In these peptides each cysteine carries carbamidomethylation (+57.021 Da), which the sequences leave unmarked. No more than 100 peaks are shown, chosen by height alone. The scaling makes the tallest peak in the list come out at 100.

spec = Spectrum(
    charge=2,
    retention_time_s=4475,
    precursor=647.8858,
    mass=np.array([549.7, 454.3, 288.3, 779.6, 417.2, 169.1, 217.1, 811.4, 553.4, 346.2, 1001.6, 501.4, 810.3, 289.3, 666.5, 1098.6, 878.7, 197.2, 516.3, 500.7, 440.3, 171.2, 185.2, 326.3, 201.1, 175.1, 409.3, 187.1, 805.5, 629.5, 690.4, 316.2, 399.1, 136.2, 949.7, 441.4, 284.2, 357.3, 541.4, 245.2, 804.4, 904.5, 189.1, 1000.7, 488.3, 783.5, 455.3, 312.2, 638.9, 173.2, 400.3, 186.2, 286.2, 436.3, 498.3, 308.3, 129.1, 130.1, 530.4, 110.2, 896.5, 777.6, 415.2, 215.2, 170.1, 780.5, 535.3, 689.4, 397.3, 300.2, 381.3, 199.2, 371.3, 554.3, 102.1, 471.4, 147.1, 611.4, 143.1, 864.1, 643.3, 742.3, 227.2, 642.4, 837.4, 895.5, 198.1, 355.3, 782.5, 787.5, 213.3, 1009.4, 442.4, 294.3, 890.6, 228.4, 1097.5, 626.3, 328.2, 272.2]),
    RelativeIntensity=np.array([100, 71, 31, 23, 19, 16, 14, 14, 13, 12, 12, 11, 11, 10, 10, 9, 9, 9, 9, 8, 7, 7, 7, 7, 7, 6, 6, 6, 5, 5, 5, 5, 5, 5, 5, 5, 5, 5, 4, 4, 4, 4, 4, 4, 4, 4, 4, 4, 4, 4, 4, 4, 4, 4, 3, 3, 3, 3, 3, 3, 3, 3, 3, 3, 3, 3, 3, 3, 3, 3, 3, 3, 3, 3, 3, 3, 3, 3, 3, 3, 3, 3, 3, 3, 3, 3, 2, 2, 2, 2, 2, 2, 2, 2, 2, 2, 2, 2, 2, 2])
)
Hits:
1) TDEAVILVPPIK [99%]
Elemental formula: C60H103N13O18 | Precursor error: +2.0 ppm | Bonds covered: 9 of 11 | Neutral mass: 1293.757 Da | Specificity: one end was not made by the enzyme
Peak labels: 147.1 (y1) | 189.1 (a2) | 199.2 (b2-H2O) | 217.1 (b2) | 328.2 (b3-H2O) | 346.2 (b3) | 357.3 (y3) | 399.1 (b4-H2O) | 417.2 (b4) | 436.3 (y4-H2O) | 454.3 (y4) | 455.3 (y4 isotope) | 488.3 (a5) | 498.3 (b5-H2O) | 516.3 (b5) | 553.4 (y5) | 554.3 (y5 isotope) | 611.4 (b6-H2O) | 629.5 (b6) | 666.5 (y6) | 779.6 (y7) | 780.5 (y7 isotope) | 878.7 (y8) | 949.7 (y9)

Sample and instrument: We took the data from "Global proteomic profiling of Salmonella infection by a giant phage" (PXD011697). The sample was taken from Salmonella phage SPN3US. Sample details: material: cells; medium: M9CA medium with glucose. Peptides were produced with trypsin as the protease. For these measurements the instrument was Orbitrap Fusion Lumos. MS2 resolution: low (0.5 m/z tolerance).